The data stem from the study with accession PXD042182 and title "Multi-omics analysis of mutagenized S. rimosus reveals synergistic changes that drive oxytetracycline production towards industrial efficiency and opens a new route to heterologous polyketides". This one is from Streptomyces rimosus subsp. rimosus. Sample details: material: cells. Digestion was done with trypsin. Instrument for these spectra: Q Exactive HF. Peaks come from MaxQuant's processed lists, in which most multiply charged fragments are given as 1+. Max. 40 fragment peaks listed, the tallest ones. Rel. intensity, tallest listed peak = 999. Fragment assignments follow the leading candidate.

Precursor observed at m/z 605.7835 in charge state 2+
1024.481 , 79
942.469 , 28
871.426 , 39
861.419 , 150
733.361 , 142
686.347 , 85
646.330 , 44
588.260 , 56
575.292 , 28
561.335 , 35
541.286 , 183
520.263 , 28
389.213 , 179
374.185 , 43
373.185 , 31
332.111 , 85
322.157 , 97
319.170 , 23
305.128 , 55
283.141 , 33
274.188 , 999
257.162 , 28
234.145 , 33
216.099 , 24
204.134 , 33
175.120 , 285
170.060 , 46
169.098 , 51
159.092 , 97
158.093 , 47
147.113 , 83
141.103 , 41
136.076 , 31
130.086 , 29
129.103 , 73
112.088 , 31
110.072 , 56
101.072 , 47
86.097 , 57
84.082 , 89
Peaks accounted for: 175.12 [y1], 319.17 [y3], 575.29 [y5], 646.33 [y6], 733.36 [y7], 861.42 [y8], 1024.48 [y9], 158.09 [y1-NH3], 322.16 [a2], 101.07 [immonium Q], 112.09 [immonium R-NH3], 136.08 [immonium Y], 159.09 [immonium W]
Sequences that fit:
* WYQSAQQSGR (99%)
Modified residues: none
Chemical formula: C52H75N17O17
Theoretical neutral mass: 1209.5527 Da
Precursor mass error: -0.2 ppm
Matched intensity: 30%
Bond coverage: 7 of 9
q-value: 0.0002
From protein: glycogen phosphorylase (malP, A0ABY3YXX4)